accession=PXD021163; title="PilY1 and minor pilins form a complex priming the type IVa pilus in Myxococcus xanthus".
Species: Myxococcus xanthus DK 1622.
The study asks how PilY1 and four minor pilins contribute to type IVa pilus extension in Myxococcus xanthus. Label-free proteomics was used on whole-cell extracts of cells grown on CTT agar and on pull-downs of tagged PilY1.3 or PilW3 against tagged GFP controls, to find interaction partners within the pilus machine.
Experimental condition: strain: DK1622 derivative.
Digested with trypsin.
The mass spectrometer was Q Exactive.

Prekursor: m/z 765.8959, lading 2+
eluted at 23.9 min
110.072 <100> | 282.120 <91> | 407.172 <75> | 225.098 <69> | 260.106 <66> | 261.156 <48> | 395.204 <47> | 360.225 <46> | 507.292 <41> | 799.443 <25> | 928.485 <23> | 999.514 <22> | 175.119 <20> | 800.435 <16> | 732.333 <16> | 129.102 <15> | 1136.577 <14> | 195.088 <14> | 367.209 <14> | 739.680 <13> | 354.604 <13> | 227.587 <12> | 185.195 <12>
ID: SHGIHAEPITFGHK
Est. probability: 90%
Modified residues: none | Formula: C69H103N21O19 | Monoisotopic mass: 1529.7739 Da | Error: +2.2 ppm | Intensity explained: 55% | Protein: Adenylosuccinate lyase (purB, Q1DAL5) | Taxon: Myxococcus xanthus | Observed mass: 1529.777 Da
Assigned peaks:
| m/z | ion |
|---|---|
| 110.072 | immonium H |
| 129.102 | y1-H2O |
| 195.088 | internal-HG |
| 225.098 | b2 |
| 282.120 | b3 |
| 367.209 | a4 |
| 395.204 | b4 |
| 732.333 | b7 |
| 799.443 | y7 |
| 928.485 | y8 |
| 999.514 | y9 |
| 1136.577 | y10 |